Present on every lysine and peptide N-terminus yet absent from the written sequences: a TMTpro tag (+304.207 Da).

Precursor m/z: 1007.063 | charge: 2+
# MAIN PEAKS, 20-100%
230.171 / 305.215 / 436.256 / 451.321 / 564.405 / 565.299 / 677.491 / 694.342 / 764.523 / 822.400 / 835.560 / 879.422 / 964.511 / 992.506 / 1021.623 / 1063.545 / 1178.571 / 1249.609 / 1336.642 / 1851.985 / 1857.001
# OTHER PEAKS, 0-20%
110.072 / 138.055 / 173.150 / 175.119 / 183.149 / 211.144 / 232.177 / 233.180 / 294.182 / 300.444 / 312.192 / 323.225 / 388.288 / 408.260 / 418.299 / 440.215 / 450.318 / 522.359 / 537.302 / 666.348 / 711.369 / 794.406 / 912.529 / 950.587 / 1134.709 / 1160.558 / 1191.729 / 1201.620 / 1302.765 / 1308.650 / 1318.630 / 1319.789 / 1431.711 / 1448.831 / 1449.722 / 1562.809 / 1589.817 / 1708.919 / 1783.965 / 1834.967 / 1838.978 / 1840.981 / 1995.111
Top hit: MEEQGLADASLLK
Confidence in the match: secure
Lower-ranked matches: -
PTMs: only the fixed ones
Molecular formula: C75[13C]14H151N17[15N]4O28S
Monoisotopic mass: 2012.1109 Da
Matched intensity: 72%
Backbone bonds with an ion: 12 of 12
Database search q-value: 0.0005
Species: Homo sapiens
Neutral mass: 2012.111 Da
Stretches of unproven order: none
Ion assignments:
305.215 cleaved tag
408.260 a1
436.256 b1
451.321 y1
537.302 a2
564.405 y2
565.299 b2
666.348 a3
677.491 y3
694.342 b3
764.523 y4
794.406 a4
822.400 b4
835.560 y5
879.422 b5
950.587 y6
964.511 a6
992.506 b6
1021.623 y7
1063.545 b7
1134.709 y8
1160.558 b8-18
1178.571 b8
1191.729 y9
1249.609 b9
1302.765 y10-17
1308.650 a10
1318.630 b10-18
1319.789 y10
1336.642 b10
1431.711 b11-18
1448.831 y11
1449.722 b11
1562.809 b12

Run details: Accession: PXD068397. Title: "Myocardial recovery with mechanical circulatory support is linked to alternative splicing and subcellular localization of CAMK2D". organism=Homo sapiens. The proteins had been digested by trypsin. MS used: Q Exactive HF-X. Charge deconvolution was applied to those fragments whose charge was readable.